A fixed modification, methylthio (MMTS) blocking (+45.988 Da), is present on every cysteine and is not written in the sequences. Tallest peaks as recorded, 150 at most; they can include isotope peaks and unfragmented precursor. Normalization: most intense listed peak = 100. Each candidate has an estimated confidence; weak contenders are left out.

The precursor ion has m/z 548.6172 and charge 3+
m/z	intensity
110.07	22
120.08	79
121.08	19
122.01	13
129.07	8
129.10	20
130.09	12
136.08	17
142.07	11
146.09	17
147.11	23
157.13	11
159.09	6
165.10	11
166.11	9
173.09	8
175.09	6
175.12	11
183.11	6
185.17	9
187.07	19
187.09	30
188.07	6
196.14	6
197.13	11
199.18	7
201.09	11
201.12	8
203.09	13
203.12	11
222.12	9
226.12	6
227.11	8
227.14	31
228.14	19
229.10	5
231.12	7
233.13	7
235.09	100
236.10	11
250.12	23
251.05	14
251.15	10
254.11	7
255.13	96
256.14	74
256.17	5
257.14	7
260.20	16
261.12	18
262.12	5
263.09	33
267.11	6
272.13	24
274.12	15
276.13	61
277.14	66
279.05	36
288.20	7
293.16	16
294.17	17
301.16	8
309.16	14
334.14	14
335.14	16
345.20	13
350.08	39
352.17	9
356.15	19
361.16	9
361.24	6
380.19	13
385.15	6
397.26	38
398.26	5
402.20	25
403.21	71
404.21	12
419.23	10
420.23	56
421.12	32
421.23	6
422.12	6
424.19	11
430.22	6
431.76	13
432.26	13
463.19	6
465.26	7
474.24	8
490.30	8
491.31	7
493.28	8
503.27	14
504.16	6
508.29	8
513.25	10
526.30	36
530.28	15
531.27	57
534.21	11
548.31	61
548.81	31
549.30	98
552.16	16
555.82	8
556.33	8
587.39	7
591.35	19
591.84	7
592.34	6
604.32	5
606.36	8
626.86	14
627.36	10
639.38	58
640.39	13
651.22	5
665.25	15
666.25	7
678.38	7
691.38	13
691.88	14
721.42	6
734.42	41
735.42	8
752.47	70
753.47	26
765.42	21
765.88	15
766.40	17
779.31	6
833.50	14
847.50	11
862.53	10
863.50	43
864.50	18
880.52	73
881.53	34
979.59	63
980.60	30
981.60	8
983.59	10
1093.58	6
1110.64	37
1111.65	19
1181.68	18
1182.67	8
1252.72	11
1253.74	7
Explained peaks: 110.07: imm(H) | 129.10: y1-H2O+ | 130.09: y1-NH3+ | 147.11: y1+ | 235.09: a2+ | 236.10: a2+ 13C | 254.11: int. EAA-H2O | 260.20: y2+ | 263.09: b2+ | 272.13: int. EAA | 274.12: int. AAM | 350.08: int. CEA | 380.19: int. LEH | 397.26: y3+ | 421.12: int. CEAA | 422.12: int. CEAA 13C | 430.22: int. AMVQ | 431.76: y7-H2O++ | 432.26: y7-H2O++ 13C | 490.30: y8++ | 493.28: int. ILEH | 508.29: y4-H2O+ | 526.30: y4+ | 534.21: b5+ | 555.82: y9++ | 556.33: y9++ 13C | 591.35: y10++ | 591.84: y10++ 13C | 592.34: y10++ 13C2 | 626.86: y11++ | 627.36: y11++ 13C | 639.38: y5+ | 640.39: y5+ 13C | 665.25: b6+ | 666.25: b6+ 13C | 691.38: y12++ | 691.88: y12++ 13C | 752.47: y6+ | 753.47: y6+ 13C | 765.88: y13++ | 862.53: y7-H2O+ | 863.50: y7-NH3+ | 880.52: y7+ | 881.53: y7+ 13C | 979.59: y8+ | 980.60: y8+ 13C | 981.60: y8+ 13C2 | 1110.64: y9+ | 1111.65: y9+ 13C | 1181.68: y10+ | 1252.72: y11+
Rank 1: LCEAAMVQILEHLK (firm, 99%)
Precursor error: +3.2 ppm
Explained intensity: 40%
Backbone bonds with an ion: 13 of 13
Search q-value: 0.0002
Measured neutral mass: 1642.830 Da
Residues the ladder does not order: none

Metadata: Material from Rattus norvegicus was analysed. The sample: strain: BXH6 recombinant inbred; material: liver; genotype: wild type. Proteins were proteolysed with trypsin. The peptide ions were fragmented by HCD; the mass spectrometer was Orbitrap Exploris 480.